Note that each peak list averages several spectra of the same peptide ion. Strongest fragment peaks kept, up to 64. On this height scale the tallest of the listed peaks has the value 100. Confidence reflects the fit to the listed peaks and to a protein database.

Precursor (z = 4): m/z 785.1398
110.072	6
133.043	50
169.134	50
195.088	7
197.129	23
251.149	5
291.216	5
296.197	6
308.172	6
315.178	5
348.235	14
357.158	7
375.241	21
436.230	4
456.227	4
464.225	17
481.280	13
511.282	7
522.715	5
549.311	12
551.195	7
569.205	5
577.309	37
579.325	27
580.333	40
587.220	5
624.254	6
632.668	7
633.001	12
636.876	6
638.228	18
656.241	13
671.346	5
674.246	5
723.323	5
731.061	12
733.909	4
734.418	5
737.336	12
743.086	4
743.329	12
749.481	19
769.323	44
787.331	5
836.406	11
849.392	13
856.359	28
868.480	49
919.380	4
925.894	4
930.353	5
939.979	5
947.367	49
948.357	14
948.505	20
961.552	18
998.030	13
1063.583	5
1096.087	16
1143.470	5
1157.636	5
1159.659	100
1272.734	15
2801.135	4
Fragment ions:
ion	m/z
imm. H	110.072
imm. C(cam)	133.043
internal-PV-CO	169.134
internal-GH	195.088
internal-PV	197.129
internal-HI	251.149
y1	291.216
internal-PVV	296.197
internal-GHI	308.172
b2-H3PO4	315.178
y2	348.235
internal-C[+57.0215]PV	357.158
y4^2+	375.241
internal-C[+57.0215]PVV	456.227
internal-PTAGH	464.225
y6^2+	481.280
b4-H2O	569.205
internal-PTAGHI	577.309
y14^3+	579.325
y8^2+	580.333
b4	587.220
y15^3+	632.668
y15^3+ isotope	633.001
y9^2+	636.876
b5-H2O	656.241
internal-PDK[+144.1021]EG	671.346
b5	674.246
y18^3+	731.061
y11^2+	733.909
y11^2+ isotope	734.418
y4	749.481
b6-H2O	769.323
b6	787.331
b7-H3PO4	849.392
y14^2+	868.480
a7	919.380
y15-NH3^2+	939.979
b7	947.367
b7 isotope	948.357
y15^2+	948.505
y6	961.552
y16^2+	998.030
y18^2+	1096.087
b9	1143.470
y8	1159.659
y9	1272.734
Peptide call: [+144.1021]-S[+79.9663]TSSSLC[+57.0215]PVVC[+57.0215]PTAGHIPTPDK[+144.1021]EGK[+144.1021]
Chance of being right: 0.40
Not ruled out: [+144.1021]-ST[+79.9663]SSSLC[+57.0215]PVVC[+57.0215]PTAGHIPTPDK[+144.1021]EGK[+144.1021] [0.35]; [+144.1021]-STS[+79.9663]SSLC[+57.0215]PVVC[+57.0215]PTAGHIPTPDK[+144.1021]EGK[+144.1021] [0.20]
Localization is not certain.
From protein: Guanine nucleotide exchange factor for Rab-3A (Rab3il1, Q8VDV3)

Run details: Sample source (organism): Mus musculus. Fragmented by HCD.